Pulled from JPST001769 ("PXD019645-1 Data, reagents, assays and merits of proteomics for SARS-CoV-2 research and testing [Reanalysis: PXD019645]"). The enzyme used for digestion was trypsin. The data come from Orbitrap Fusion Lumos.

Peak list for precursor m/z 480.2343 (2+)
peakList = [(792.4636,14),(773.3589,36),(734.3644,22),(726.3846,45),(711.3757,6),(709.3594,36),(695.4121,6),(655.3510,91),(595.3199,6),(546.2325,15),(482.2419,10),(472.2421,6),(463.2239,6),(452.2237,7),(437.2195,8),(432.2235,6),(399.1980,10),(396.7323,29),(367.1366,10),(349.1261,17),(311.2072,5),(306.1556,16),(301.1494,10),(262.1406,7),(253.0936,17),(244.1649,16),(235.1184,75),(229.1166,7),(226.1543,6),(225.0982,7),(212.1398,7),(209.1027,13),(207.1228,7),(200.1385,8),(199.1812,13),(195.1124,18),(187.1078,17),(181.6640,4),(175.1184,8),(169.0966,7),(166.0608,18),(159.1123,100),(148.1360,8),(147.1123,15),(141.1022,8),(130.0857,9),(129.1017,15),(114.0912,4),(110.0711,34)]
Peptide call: SVNIM[Oxidation]HDK
ID confidence: very strong, 99%
Calculated monoisotopic mass: 958.4542 Da
Backbone bonds with an ion: 6 of 7
Observed mass: 958.454 Da
Ions assigned: 147.11 is y(1) | 262.14 is y(2) | 399.20 is y(3) | 546.23 is y(4) | 773.36 is y(6) | 187.11 is b(2) | 301.15 is b(3) | 129.10 is y(1)-H2O | 130.09 is y(1)-NH3 | 595.32 is y(5)-CH4SO | 709.36 is y(6)-CH4SO | 169.10 is b(2)-H2O | 159.11 is a(2) | 110.07 is immonium H